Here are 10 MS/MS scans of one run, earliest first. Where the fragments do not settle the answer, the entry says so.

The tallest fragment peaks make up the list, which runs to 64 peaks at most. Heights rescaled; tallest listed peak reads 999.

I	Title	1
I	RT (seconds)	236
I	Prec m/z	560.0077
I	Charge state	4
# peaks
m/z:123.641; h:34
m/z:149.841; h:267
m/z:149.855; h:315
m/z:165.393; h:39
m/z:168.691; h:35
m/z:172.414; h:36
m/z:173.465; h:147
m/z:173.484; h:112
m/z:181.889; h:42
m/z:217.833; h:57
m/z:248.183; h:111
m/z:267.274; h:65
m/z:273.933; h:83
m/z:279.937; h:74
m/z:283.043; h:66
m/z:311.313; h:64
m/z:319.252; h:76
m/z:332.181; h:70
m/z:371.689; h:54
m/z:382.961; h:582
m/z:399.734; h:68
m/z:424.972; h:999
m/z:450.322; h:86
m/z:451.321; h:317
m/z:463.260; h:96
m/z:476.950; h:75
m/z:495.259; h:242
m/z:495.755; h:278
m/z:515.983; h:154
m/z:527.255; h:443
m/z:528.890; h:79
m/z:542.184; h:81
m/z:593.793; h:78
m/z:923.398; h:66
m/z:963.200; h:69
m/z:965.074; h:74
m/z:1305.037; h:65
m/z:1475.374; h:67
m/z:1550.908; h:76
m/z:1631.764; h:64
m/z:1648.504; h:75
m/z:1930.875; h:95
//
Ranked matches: unknown

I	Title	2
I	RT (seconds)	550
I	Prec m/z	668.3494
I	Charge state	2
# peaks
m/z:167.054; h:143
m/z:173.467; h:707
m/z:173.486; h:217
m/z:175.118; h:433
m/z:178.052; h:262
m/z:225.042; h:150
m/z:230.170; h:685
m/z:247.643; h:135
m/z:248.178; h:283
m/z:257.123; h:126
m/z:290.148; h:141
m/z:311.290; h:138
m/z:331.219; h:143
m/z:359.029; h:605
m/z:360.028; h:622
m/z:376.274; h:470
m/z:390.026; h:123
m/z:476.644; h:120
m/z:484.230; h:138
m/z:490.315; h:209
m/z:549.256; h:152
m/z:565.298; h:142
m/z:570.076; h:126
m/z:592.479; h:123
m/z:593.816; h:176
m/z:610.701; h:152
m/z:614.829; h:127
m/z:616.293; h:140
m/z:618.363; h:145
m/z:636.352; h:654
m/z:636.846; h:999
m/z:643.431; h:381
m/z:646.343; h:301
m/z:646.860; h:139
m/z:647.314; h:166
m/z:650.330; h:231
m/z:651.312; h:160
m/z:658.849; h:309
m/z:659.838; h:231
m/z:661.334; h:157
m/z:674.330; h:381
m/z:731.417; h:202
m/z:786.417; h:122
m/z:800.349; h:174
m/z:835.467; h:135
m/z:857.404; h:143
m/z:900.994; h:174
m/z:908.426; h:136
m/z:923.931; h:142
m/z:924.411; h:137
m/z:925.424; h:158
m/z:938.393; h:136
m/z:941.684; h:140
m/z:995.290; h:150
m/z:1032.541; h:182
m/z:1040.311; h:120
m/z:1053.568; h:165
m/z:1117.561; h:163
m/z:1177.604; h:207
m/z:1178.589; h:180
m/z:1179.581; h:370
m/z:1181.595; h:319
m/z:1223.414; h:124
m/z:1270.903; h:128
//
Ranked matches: no peptide assigned

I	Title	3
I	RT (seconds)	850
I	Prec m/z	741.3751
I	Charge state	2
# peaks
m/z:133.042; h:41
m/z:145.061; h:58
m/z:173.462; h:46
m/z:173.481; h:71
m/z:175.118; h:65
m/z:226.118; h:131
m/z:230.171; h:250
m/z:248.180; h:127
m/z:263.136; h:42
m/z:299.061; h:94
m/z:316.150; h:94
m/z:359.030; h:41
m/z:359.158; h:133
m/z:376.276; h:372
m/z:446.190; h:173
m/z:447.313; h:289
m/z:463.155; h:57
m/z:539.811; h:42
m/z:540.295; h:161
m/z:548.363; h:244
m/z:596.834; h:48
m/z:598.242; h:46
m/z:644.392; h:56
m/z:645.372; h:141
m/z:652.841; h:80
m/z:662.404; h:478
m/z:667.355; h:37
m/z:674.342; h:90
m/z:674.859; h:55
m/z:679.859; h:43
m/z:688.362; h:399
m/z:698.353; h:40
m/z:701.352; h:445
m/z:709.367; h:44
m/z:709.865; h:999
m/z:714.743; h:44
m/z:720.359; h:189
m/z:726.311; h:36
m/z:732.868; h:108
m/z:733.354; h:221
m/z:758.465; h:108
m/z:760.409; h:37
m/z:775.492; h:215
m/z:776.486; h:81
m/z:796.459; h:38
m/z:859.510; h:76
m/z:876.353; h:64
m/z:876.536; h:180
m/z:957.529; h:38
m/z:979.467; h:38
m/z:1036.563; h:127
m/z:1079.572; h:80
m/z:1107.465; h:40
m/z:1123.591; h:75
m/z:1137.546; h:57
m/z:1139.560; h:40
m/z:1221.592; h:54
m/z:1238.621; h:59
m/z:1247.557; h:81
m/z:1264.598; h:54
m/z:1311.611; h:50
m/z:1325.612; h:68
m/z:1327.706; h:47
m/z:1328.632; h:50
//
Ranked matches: not identified

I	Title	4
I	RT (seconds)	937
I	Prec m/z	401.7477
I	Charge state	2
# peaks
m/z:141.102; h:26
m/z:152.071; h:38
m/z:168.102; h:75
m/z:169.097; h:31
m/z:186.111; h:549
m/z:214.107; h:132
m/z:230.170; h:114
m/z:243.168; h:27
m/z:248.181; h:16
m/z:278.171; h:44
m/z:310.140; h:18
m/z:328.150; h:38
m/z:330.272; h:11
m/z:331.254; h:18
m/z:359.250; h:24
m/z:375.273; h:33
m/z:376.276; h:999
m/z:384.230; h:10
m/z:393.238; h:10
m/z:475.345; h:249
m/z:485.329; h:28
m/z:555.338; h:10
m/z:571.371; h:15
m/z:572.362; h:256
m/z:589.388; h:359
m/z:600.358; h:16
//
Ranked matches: no confident match

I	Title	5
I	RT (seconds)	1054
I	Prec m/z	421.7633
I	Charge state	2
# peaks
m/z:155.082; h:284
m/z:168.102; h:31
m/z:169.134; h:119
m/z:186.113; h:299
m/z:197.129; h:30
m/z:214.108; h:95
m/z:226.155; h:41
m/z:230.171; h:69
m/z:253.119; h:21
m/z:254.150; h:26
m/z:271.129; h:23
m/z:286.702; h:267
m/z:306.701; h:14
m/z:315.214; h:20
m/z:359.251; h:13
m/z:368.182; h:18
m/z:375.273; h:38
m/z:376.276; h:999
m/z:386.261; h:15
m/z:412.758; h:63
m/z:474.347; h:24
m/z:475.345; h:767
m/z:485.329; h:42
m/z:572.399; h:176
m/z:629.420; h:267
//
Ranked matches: no confident match

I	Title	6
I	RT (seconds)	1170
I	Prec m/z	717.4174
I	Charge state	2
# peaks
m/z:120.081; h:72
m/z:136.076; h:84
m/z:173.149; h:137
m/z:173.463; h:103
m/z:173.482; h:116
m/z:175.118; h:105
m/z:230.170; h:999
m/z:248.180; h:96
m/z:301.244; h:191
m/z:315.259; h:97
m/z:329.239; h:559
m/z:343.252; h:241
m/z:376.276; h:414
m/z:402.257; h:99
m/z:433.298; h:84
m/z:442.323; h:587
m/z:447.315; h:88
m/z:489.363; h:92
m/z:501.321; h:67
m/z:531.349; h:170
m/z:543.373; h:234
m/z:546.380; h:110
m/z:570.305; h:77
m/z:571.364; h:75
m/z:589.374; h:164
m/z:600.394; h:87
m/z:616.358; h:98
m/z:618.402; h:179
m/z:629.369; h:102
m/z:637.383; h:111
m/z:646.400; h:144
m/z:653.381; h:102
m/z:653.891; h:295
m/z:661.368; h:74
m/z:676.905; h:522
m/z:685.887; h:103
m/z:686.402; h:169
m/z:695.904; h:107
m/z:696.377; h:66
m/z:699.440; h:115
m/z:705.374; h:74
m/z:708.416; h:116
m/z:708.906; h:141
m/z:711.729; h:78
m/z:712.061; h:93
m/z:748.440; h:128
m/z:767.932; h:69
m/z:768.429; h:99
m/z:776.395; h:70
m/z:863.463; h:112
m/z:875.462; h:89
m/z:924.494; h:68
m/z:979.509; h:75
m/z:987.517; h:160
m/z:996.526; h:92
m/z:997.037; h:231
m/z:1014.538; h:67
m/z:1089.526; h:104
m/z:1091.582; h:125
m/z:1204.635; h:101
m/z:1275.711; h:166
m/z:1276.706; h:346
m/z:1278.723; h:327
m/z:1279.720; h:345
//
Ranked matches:
1. (tmt)-LLDDTAEAK(tmt) [weak]
Assignments:
230.17 → cleaved tag
315.26 → a1
343.25 → b1
376.28 → y1
447.32 → y2
543.37 → a3
571.36 → b3
686.40 → b4
708.42 → p-H2O²⁺
708.91 → p-NH3²⁺
748.44 → y5
863.46 → y6
987.52 → b7
1091.58 → y8

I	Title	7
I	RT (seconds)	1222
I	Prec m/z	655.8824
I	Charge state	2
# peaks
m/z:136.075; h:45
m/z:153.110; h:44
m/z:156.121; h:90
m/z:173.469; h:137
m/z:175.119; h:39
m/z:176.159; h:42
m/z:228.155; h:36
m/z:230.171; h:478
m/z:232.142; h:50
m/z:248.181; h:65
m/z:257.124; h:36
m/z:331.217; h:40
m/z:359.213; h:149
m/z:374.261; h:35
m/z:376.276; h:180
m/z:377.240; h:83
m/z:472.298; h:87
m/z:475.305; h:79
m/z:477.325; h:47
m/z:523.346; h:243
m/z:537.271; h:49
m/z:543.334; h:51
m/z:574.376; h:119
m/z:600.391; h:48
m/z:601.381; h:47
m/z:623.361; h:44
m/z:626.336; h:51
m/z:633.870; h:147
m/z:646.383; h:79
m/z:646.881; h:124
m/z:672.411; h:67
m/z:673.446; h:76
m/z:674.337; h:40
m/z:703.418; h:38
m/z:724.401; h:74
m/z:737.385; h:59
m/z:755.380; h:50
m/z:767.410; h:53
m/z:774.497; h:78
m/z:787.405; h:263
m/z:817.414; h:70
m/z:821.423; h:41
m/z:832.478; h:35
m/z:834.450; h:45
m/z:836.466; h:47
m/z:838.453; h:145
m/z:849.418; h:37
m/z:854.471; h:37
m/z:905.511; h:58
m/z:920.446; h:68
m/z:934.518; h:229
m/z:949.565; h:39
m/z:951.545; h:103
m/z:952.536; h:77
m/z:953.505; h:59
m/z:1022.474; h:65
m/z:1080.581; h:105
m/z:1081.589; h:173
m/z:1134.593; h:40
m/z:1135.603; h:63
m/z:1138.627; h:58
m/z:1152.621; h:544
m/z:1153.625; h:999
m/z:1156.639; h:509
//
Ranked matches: not identified

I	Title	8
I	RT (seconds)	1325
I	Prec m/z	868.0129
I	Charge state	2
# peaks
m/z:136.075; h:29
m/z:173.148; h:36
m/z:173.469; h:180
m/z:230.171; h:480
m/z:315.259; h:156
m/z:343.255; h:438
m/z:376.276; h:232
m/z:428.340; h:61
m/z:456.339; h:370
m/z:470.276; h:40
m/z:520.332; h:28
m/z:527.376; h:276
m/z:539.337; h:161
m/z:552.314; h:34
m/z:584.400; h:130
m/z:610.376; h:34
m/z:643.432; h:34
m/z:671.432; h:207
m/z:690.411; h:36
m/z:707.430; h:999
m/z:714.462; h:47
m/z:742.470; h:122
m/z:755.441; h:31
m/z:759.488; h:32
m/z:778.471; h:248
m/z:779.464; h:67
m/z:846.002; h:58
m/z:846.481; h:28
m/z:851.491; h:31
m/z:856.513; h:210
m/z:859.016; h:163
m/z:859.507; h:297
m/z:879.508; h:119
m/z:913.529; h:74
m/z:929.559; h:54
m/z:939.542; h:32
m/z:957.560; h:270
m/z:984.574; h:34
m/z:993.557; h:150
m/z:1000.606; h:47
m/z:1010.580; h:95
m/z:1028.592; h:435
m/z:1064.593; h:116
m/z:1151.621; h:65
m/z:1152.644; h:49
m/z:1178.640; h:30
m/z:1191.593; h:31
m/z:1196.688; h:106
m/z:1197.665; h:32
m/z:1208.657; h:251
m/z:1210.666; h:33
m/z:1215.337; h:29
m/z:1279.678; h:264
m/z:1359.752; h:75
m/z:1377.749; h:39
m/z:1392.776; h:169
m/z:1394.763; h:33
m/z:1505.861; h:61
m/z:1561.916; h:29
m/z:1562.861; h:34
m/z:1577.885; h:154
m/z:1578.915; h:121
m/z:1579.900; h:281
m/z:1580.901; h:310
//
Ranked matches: unassigned

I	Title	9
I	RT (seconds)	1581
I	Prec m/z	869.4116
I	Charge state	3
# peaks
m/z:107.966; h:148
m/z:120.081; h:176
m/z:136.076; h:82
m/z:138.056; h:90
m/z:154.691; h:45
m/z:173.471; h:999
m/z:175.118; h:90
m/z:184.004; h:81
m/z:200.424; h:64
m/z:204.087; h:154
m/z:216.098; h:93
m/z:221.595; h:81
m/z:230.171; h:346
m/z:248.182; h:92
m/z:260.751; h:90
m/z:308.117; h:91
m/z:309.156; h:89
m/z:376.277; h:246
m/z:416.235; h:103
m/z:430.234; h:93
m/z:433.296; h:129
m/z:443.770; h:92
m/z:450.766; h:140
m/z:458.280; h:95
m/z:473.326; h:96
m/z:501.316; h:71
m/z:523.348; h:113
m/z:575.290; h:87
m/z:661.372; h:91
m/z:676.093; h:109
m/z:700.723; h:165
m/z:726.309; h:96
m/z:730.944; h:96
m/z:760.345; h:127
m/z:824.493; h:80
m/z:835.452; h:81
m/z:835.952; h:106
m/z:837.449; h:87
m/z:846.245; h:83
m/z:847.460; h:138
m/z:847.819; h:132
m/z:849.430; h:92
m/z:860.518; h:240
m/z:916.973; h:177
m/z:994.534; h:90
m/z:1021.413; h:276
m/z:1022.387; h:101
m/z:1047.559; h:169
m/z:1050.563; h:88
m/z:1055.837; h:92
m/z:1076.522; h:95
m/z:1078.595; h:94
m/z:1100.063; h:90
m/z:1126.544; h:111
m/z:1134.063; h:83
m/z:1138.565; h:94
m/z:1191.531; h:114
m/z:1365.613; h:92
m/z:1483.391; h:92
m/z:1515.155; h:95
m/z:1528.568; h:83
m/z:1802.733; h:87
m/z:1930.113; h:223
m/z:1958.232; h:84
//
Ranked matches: unassigned

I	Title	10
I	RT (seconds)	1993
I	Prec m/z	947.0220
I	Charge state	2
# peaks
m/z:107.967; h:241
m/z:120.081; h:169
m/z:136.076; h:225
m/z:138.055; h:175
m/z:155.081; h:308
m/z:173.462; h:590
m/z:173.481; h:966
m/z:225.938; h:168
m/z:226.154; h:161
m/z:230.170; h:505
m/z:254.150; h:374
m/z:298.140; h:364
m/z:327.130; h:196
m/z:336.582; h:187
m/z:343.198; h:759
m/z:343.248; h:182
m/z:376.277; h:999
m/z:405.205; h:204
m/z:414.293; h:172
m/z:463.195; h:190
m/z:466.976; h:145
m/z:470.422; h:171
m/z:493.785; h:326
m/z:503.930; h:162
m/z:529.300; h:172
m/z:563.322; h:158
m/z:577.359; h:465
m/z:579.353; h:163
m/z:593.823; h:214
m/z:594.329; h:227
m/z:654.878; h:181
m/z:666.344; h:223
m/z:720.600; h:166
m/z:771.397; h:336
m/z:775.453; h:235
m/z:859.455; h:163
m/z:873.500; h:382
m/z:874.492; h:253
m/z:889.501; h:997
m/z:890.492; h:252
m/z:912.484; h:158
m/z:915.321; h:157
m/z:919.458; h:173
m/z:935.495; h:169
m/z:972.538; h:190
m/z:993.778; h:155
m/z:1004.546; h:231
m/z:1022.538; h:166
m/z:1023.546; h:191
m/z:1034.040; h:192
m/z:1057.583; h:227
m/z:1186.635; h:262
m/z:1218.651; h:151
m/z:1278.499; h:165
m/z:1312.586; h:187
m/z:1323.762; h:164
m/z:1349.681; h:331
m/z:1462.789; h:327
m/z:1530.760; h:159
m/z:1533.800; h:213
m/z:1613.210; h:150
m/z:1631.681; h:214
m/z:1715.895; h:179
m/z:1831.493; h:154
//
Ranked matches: not identified

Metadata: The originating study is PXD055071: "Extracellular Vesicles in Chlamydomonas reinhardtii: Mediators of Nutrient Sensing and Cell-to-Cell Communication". Species sampled: Chlamydomonas reinhardtii. The study examines extracellular vesicles released by the green microalga Chlamydomonas reinhardtii at different growth stages and under nitrogen depletion. EV proteomes were compared across logarithmic growth, nitrogen depletion and plateau (stationary) stage cultures, each in triplicate. Cells grown in TAP or nitrogen-free TAP under continuous light at 25 °C; extracellular vesicles isolated from culture medium and proteins analysed by LC-MS/MS on an Orbitrap Fusion. Sample conditions: material: extracellular vesicles from culture medium. Enzymatic digestion was performed using trypsin. Instrument and fragmentation method: Orbitrap Fusion, HCD.